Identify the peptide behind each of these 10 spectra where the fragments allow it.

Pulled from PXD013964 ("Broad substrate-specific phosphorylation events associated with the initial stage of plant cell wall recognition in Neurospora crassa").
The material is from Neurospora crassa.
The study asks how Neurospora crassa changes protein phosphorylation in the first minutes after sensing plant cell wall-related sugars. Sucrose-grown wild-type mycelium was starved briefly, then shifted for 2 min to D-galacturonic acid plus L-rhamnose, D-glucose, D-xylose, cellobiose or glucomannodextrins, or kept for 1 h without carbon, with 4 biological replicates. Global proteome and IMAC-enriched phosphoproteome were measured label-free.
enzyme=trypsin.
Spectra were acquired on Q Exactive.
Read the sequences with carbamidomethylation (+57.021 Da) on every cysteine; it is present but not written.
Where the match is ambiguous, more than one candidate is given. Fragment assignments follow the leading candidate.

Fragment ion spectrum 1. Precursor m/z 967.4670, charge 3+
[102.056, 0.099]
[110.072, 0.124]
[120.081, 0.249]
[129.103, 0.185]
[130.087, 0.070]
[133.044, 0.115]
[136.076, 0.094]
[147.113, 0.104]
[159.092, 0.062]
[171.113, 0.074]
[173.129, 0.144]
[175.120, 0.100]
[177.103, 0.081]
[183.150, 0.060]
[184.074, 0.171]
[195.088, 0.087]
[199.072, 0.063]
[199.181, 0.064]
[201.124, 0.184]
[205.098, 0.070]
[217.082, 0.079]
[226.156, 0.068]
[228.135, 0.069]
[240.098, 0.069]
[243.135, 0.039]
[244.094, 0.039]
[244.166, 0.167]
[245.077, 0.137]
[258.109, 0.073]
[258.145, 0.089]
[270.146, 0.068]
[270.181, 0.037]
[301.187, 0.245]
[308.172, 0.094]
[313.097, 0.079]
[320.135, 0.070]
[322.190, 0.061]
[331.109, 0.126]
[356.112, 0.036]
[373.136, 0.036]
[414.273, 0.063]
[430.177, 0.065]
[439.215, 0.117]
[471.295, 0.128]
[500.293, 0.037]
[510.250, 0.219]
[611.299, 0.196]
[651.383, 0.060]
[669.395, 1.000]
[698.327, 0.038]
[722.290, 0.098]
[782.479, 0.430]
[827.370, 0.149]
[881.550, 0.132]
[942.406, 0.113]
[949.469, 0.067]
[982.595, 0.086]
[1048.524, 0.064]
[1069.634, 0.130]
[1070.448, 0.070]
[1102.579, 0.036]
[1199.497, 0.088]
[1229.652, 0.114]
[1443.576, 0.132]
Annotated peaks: 147.113 -> y1 +K, 244.166 -> y2 +P, 301.187 -> y3 +G, 414.273 -> y4 +L, 471.295 -> y5 +G, 669.395 -> y7 +PT, 782.479 -> y8 +I, 881.550 -> y9 +V, 982.595 -> y10 +T, 1069.634 -> y11 +S, 1229.652 -> y12 +C, 195.088 -> b2 +HG, 308.172 -> b3 +I, 439.215 -> b4 +M, 510.250 -> b5 +A, 611.299 -> b6 +T, 698.327 -> b7 +S, 827.370 -> b8 +E, 942.406 -> b9 +D, 1070.448 -> b10 +Q, 1199.497 -> b11 +E, 1443.576 -> b13 +DE, 722.290 -> b13^2, 129.103 -> y1-18, 130.087 -> y1-17, 226.156 -> y2-18, 651.383 -> y7-18, 171.113 -> GI internal, 173.129 -> TV-28 internal, 199.072 -> SE-18 internal, 201.124 -> TV internal, 217.082 -> SE internal, 228.135 -> GLG internal, 240.098 -> QE-18 internal, 243.135 -> EL internal, 244.094 -> DQ internal, 245.077 -> ED internal, 258.109 -> QE internal, 373.136 -> EDQ internal, 102.056 -> imm(E), 110.072 -> imm(H), 133.044 -> imm(C(cam))
Proposed sequence: HGIMATSEDQEDELLCSTVIPTGLGPK picked at isotope +2
ID confidence: confident, 99%

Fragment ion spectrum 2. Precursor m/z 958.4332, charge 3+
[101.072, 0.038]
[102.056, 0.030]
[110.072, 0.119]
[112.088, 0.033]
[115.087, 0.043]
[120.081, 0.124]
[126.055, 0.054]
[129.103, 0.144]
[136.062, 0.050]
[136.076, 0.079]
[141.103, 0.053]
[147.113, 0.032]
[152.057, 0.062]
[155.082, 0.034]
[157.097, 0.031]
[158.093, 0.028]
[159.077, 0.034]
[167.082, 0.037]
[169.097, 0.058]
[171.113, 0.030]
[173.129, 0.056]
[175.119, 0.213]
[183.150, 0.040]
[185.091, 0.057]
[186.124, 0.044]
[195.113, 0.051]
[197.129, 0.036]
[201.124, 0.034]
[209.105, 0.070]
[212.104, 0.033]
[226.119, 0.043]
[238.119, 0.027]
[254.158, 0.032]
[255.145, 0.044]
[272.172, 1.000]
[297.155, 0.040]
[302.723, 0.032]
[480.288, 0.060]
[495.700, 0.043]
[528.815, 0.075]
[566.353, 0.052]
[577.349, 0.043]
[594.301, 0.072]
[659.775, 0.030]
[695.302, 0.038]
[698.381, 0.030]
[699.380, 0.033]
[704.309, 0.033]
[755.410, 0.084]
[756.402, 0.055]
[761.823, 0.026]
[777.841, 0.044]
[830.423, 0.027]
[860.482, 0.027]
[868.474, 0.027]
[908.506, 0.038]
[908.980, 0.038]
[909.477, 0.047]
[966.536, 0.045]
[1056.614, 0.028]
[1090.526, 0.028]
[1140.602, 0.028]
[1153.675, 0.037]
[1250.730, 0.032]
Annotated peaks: 175.119 -> y1 +R, 272.172 -> y2 +P, 698.381 -> y6, 755.410 -> y7 +G, 868.474 -> y8 +L, 1140.602 -> y11 +ANS, 209.105 -> b2 +HA, 158.093 -> y1-17, 255.145 -> y2-17, 495.700 -> b8-98^2, 155.082 -> GP internal, 159.077 -> SA internal, 171.113 -> GL internal, 173.129 -> SL-28 internal, 201.124 -> SL internal, 101.072 -> imm(Q), 110.072 -> imm(H), 112.088 -> imm(R-17), 120.081 -> imm(F), 699.380 -> y6 13C
Proposed sequence: HAS[+79.9663]RNS[+79.9663]FQSTSAAGGLANSLGPTIDPR picked at isotope +1
ID confidence: tentative, 45%
Competing matches: HAS[+79.9663]RNSFQSTS[+79.9663]AAGGLANSLGPTIDPR picked at isotope +1, doubtful, 10%; HASRNS[+79.9663]FQSTS[+79.9663]AAGGLANSLGPTIDPR picked at isotope +1, doubtful, 5%
The fragments leave the site open.

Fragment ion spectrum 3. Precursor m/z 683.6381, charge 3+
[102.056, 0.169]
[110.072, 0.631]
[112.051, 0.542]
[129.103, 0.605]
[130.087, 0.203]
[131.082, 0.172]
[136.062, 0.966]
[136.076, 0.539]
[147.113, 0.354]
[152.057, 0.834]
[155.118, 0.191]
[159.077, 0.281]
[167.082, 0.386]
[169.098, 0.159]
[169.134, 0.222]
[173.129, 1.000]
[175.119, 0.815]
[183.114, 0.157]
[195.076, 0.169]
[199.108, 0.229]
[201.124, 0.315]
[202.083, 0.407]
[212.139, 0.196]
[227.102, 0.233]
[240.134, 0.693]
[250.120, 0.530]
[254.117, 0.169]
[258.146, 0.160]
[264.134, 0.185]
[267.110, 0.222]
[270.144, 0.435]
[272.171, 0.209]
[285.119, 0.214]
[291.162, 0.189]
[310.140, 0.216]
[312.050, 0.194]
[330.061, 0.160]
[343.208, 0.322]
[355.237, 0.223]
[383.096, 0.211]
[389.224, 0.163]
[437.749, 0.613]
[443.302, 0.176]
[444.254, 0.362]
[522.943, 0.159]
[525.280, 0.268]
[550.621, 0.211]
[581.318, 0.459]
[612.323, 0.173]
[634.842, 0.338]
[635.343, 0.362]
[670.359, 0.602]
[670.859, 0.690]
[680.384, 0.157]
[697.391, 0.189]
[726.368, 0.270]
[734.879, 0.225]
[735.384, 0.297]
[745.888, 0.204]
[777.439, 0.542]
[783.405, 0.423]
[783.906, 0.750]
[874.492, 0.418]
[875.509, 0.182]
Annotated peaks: 175.119 -> y1 +R, 343.208 -> y3 +PA, 444.254 -> y4 +T, 581.318 -> y5 +H, 291.162 -> y5^2, 680.384 -> y6 +V, 777.439 -> y7 +P, 389.224 -> y7^2, 874.492 -> y8 +P, 437.749 -> y8^2, 201.124 -> b2 +SI, 183.114 -> b2-18, 270.144 -> b3-98, 173.129 -> a2, 110.072 -> imm(H)
Proposed sequence: SIS[+79.9663]LSS[+79.9663]HSNTPPVHTPAR picked at isotope +1
ID confidence: doubtful, 20%
Competing matches: SIS[+79.9663]LS[+79.9663]SHSNTPPVHTPAR picked at isotope +1, doubtful, 20%; SIS[+79.9663]LSSHS[+79.9663]NTPPVHTPAR picked at isotope +1, doubtful, 10%; SISLS[+79.9663]S[+79.9663]HSNTPPVHTPAR picked at isotope +1, doubtful, 10%
The fragments leave the site open.

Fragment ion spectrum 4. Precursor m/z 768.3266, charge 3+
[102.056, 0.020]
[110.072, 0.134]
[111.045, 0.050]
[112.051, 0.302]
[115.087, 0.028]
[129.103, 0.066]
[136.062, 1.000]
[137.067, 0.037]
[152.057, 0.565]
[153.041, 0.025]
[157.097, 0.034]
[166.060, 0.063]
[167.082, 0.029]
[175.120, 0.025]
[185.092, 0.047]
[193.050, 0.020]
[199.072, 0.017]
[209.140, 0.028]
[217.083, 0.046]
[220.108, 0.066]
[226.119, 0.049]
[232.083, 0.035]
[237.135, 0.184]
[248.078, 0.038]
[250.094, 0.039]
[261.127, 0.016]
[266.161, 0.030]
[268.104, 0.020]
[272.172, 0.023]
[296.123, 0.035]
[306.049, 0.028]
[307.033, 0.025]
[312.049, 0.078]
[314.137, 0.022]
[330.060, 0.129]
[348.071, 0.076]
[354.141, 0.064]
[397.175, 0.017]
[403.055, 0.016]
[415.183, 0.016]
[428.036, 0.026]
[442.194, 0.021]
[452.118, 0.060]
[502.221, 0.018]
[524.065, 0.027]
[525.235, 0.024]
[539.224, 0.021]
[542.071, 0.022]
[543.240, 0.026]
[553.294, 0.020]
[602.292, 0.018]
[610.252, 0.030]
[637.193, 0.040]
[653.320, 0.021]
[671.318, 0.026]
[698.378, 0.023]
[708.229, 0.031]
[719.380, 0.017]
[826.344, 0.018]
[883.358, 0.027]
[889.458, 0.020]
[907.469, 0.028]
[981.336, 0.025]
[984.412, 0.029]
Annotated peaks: 452.118 -> y3 +HS[+79.9663]E, 637.193 -> y5 +GQ, 708.229 -> y6 +A, 981.336 -> y9 +GSE, 237.135 -> b2 +VH, 907.469 -> b8, 217.083 -> y2-98, 354.141 -> y3-98, 539.224 -> y5-98, 610.252 -> y6-98, 826.344 -> y8-98, 883.358 -> y9-98, 984.412 -> y10-98, 889.458 -> b8-18, 602.292 -> b11-17^2, 209.140 -> a2, 102.056 -> imm(E), 110.072 -> imm(H)
Proposed sequence: VHKPQSETPSETGSEAGQHS[+79.9663]E picked at isotope +1
ID confidence: fairly confident, 90%

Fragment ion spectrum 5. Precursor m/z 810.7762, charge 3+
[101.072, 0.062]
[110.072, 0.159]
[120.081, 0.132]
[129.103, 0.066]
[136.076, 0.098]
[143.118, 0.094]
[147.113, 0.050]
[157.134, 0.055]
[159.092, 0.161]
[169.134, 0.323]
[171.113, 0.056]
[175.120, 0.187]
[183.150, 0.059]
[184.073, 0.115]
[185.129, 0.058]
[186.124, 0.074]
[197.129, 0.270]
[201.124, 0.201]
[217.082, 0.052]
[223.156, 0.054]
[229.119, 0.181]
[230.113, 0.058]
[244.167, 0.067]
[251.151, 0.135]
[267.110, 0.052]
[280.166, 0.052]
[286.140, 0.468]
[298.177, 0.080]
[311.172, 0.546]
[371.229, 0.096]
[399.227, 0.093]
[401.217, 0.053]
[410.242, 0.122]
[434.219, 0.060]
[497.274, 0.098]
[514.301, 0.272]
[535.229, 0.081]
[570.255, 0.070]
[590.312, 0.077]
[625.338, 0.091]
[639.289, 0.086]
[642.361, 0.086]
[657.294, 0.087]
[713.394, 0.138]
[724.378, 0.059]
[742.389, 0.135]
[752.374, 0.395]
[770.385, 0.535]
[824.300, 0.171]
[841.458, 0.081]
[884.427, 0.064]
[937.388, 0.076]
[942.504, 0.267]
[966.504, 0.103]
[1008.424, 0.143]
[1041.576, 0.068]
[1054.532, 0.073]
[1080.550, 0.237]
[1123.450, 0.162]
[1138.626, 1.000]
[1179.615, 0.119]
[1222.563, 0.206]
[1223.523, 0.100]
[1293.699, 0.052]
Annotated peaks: 175.120 -> y1 +R, 514.301 -> y4 +PVE[+14.0157], 642.361 -> y5 +Q, 713.394 -> y6 +A, 841.458 -> y7 +Q, 942.504 -> y8 +T, 1041.576 -> y9 +V, 1138.626 -> y10 +P, 251.151 -> b2 +HL, 657.294 -> b6, 770.385 -> b7 +I, 434.219 -> b8^2 +P, 966.504 -> b9 +V, 1080.550 -> b10 +N, 1179.615 -> b11 +V, 590.312 -> b11^2, 497.274 -> y4-17, 625.338 -> y5-17, 639.289 -> b6-18, 752.374 -> b7-18, 223.156 -> a2, 742.389 -> a7, 143.118 -> LG-28 internal, 169.134 -> PV-28 internal, 171.113 -> LG internal, 197.129 -> PV internal, 201.124 -> SI internal, 230.113 -> TQ internal, 280.166 -> SIP-18 internal, 298.177 -> SIP internal, 311.172 -> PVN internal, 410.242 -> PVNV internal, 101.072 -> imm(Q), 110.072 -> imm(H), 120.081 -> imm(F)
Proposed sequence: HLGFDSIPVNVIPVTQAQPVE[+14.0157]R
ID confidence: fairly confident, 85%

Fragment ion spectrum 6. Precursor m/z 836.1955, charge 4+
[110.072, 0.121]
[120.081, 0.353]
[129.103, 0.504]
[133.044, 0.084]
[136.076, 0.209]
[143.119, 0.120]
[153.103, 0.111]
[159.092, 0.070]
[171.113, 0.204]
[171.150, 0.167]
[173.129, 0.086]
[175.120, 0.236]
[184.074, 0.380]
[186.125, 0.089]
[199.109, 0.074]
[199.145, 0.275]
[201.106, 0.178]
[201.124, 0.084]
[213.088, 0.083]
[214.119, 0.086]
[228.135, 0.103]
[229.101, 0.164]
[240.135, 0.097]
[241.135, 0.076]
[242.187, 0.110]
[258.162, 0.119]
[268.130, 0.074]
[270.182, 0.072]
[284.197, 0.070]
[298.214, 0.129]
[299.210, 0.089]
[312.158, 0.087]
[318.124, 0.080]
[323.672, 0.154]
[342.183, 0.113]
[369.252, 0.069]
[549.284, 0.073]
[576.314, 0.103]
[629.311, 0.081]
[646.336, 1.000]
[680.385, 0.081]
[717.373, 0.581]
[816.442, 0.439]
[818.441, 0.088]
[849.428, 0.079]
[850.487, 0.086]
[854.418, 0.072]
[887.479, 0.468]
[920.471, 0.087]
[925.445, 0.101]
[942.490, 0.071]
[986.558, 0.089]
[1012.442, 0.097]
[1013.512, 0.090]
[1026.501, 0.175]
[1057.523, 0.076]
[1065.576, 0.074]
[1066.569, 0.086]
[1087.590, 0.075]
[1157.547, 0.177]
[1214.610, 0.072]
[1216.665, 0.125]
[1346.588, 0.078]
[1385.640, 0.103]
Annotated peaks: 175.120 -> y1 +R, 549.284 -> y4 +TIC, 646.336 -> y5 +P, 323.672 -> y5^2, 717.373 -> y6 +A, 816.442 -> y7 +V, 887.479 -> y8 +A, 1087.590 -> y10 +TV, 242.187 -> b2 +LK, 318.124 -> y2-17, 629.311 -> y5-17, 228.135 -> AVG internal, 240.135 -> PAA internal, 270.182 -> VGL internal, 342.183 -> PPF internal, 120.081 -> imm(F), 133.044 -> imm(C(cam))
Proposed sequence: LKPPFPAAVGLFGCPSTVANVETVAVAPTICR picked at isotope +2
ID confidence: leaning, 75%
Competing matches: LKPPFPAAVGLFGCPSTVAN[+0.9840]VETVAVAPTICR picked at isotope +1, doubtful, 15%
Either deamidation, or the instrument picked a heavier isotope.

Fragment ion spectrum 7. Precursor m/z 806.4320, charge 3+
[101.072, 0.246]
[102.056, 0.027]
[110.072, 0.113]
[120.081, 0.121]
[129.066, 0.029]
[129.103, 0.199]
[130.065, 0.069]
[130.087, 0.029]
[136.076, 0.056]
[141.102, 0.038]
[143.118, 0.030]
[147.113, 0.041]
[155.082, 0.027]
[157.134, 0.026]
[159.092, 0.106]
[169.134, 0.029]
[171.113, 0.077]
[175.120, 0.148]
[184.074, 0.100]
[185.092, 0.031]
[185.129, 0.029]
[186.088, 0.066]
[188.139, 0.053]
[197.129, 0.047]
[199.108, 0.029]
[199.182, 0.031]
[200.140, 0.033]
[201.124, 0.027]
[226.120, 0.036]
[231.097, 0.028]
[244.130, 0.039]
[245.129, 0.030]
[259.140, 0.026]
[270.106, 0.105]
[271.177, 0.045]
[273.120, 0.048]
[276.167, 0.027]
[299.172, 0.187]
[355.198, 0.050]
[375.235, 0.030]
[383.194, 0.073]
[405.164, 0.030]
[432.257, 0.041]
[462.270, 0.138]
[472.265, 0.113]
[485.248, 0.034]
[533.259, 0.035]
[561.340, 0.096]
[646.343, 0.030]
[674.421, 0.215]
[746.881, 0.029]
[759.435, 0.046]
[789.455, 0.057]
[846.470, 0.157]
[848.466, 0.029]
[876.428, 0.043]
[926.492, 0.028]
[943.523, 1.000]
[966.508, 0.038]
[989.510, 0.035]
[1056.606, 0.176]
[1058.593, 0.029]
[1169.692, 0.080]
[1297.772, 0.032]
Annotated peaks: 175.120 -> y1 +R, 276.167 -> y2 +T, 375.235 -> y3 +V, 462.270 -> y4 +S, 561.340 -> y5 +V, 674.421 -> y6 +L, 789.455 -> y7 +D, 846.470 -> y8 +G, 943.523 -> y9 +P, 472.265 -> y9^2, 1056.606 -> y10 +L, 1169.692 -> y11 +L, 171.113 -> b2 +LG, 299.172 -> b3 +Q, 485.248 -> b4 +W, 259.140 -> y2-17, 926.492 -> y9-17, 143.118 -> a2, 271.177 -> a3, 155.082 -> PG internal, 186.088 -> GQ internal, 201.124 -> VT internal, 231.097 -> TE internal, 244.130 -> DK internal, 383.194 -> LPGD internal, 405.164 -> TTSD internal, 101.072 -> imm(Q), 102.056 -> imm(E), 159.092 -> imm(W)
Proposed sequence: LGQWTETTSDKLLPGDLVSVTR picked at isotope +1
ID confidence: confident, 99%

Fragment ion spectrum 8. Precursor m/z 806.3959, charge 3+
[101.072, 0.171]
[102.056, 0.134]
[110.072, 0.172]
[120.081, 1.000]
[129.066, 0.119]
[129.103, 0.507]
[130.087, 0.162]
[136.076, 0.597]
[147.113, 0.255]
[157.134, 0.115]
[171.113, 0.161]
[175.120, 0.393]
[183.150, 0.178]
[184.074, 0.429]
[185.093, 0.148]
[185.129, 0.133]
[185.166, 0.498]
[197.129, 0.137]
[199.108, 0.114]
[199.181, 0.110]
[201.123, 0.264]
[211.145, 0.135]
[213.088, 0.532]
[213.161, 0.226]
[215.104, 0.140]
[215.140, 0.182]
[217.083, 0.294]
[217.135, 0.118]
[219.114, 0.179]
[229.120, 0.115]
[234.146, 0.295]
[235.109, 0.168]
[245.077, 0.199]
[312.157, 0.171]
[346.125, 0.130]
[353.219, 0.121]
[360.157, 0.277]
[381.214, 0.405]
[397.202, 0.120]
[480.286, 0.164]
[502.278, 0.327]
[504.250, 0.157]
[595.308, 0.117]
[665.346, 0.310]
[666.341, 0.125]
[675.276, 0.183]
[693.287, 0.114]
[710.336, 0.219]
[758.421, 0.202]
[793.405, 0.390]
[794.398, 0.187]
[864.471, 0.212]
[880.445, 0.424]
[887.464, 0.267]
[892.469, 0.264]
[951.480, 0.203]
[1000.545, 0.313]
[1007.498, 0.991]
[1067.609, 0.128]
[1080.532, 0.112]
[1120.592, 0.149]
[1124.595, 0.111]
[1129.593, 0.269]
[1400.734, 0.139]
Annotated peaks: 147.113 -> y1 +K, 234.146 -> y2 +S, 381.214 -> y3 +F, 480.286 -> y4 +V, 595.308 -> y5 +D, 710.336 -> y6 +D, 880.445 -> y8 +GL, 951.480 -> y9 +A, 1080.532 -> y10 +E, 502.278 -> b4, 665.346 -> b5 +Y, 793.405 -> b6 +Q, 397.202 -> b6^2, 892.469 -> b7 +V, 1007.498 -> b8 +D, 504.250 -> b8^2, 1120.592 -> b9 +I, 129.103 -> y1-18, 130.087 -> y1-17, 864.471 -> a7, 129.066 -> AG internal, 171.113 -> GL internal, 197.129 -> IT-18 internal, 199.108 -> PT internal, 201.123 -> DI-28 internal, 215.104 -> VD internal, 215.140 -> IT internal, 217.083 -> TD internal, 229.120 -> DI internal, 235.109 -> FS internal, 245.077 -> DE internal, 346.125 -> TDE internal, 101.072 -> imm(Q), 102.056 -> imm(E), 120.081 -> imm(F), 136.076 -> imm(Y)
Proposed sequence: RPTFYQVDITDEAGLDDVFSK picked at isotope +1
ID confidence: confident, 99%

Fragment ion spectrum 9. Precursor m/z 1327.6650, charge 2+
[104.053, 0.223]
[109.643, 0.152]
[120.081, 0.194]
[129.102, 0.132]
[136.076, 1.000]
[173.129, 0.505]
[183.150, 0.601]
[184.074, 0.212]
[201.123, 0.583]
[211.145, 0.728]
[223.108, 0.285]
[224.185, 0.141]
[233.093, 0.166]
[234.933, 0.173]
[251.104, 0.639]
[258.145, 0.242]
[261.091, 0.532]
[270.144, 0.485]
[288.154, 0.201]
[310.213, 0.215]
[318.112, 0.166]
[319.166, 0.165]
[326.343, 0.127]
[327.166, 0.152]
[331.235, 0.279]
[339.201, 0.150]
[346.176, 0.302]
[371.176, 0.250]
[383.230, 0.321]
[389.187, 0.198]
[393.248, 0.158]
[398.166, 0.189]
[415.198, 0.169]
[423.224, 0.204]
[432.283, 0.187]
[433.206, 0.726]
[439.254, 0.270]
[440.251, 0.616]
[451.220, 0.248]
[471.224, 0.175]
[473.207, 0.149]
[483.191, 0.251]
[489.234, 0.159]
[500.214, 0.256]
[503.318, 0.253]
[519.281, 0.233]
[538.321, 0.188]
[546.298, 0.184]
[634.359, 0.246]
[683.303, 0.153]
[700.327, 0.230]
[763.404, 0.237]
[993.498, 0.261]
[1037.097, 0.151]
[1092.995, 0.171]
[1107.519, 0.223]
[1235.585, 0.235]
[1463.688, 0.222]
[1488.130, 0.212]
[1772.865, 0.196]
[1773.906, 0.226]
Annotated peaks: 331.235 -> y3 +AIK, 432.283 -> y4 +T, 503.318 -> y5 +A, 634.359 -> y6 +M, 763.404 -> y7 +E, 993.498 -> y9 +TE, 1107.519 -> y10 +N, 1235.585 -> y11 +Q, 1463.688 -> y13 +EV, 251.104 -> b2 +YS, 451.220 -> b4 +LS, 129.102 -> y1-18, 233.093 -> b2-18, 346.176 -> b3-18, 433.206 -> b4-18, 546.298 -> b5-18, 223.108 -> a2, 423.224 -> a4, 258.145 -> SLG internal, 270.144 -> SLS-18 internal, 288.154 -> SLS internal, 310.213 -> PLV internal, 318.112 -> GME internal, 389.187 -> SLGM internal, 439.254 -> EPLV internal, 471.224 -> EVQN internal, 538.321 -> PLVEV internal, 104.053 -> imm(M), 136.076 -> imm(Y)
Proposed sequence: YSLSLGMEPLVEVQNTEEMATAIK picked at isotope +1
ID confidence: fairly confident, 90%

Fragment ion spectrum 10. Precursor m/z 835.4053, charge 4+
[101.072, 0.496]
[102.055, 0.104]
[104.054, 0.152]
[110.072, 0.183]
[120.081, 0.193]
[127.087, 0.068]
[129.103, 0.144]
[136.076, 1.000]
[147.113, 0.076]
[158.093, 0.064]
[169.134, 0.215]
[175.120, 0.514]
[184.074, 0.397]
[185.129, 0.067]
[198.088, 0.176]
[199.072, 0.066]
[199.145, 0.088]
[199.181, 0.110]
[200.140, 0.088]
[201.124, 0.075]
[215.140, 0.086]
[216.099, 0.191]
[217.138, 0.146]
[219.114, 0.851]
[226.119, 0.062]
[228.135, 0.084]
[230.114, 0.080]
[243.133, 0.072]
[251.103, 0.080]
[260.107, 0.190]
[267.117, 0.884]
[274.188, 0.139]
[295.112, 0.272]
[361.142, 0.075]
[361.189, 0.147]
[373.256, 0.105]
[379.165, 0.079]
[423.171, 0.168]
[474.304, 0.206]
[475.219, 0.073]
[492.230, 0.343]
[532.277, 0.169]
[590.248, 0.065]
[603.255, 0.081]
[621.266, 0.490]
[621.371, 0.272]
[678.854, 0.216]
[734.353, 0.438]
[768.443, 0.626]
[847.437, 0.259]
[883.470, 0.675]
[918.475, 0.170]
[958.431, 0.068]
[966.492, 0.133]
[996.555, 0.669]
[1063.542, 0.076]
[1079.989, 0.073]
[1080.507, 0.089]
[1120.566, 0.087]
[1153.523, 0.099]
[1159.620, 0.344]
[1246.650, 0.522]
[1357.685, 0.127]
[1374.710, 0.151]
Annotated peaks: 175.120 -> y1 +R, 361.189 -> y3 +GE, 492.230 -> y4 +M, 621.266 -> y5 +E, 734.353 -> y6 +I, 847.437 -> y7 +L, 918.475 -> y8 +A, 1153.523 -> b20^2, 158.093 -> y1-17, 603.255 -> y5-18, 1079.989 -> b19-18^2, 217.138 -> a2, 198.088 -> GTG-18 internal, 216.099 -> GTG internal, 379.165 -> NYT internal, 102.055 -> imm(E), 104.054 -> imm(M), 110.072 -> imm(H), 136.076 -> imm(Y)
Proposed sequence: LMGTGLHCLEDYLAHSNYTELALIEMGER picked at isotope +2
ID confidence: fairly confident, 85%